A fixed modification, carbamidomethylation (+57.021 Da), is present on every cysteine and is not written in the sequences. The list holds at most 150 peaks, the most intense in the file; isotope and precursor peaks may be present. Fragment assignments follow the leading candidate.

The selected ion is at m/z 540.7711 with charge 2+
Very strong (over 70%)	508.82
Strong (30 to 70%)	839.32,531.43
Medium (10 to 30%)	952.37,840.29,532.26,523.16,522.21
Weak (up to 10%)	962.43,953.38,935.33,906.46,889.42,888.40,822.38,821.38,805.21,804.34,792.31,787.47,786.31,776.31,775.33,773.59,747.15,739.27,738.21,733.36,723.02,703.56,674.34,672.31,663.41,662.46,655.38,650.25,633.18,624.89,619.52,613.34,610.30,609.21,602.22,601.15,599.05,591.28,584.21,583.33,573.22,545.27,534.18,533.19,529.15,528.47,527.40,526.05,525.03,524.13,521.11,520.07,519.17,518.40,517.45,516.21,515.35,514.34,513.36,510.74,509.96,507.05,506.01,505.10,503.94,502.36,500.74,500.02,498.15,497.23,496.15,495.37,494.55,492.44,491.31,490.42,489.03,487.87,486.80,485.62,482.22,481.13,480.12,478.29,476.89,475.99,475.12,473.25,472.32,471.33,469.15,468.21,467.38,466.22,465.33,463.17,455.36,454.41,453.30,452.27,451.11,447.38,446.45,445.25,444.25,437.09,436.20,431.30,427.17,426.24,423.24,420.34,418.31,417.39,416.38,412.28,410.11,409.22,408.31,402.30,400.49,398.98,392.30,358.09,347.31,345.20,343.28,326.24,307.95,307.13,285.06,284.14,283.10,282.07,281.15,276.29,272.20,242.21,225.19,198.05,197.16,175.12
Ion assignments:
| m/z | ion |
|---|---|
| 409.22 | y3 |
| 480.12 | y4 |
| 609.21 | y5 |
| 738.21 | y6 |
| 839.32 | y7 |
| 952.37 | y8 |
| 242.21 | b2 |
| 472.32 | b4 |
| 601.15 | b5 |
| 888.40 | b8-H2O |
| 531.43 | precursor-H2O^2+ |
| 410.11 | y3 isotope |
| 473.25 | b4 isotope |
| 481.13 | y4 isotope |
| 602.22 | b5 isotope |
| 610.30 | y5 isotope |
| 739.27 | y6 isotope |
| 840.29 | y7 isotope |
| 889.42 | b8-H2O isotope |
| 953.38 | y8 isotope |
Top hit: KITEEASM[Oxidation]R (99%)
Mods: oxidation on M8
Precursor mass error: -0.4 ppm
Share of listed intensity explained: 28%
Bonds covered: 6 of 8
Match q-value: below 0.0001
Order taken from the database: S7-R9

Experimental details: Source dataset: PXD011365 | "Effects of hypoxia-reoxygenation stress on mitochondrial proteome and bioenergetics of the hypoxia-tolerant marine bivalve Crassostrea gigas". The specimen is from Magallana gigas. Sample conditions: material: gill mitochondria; extract: phosphoprotein-enriched mitochondrial proteins. The protease here was trypsin. Expect fragment mass errors of up to 0.5 m/z.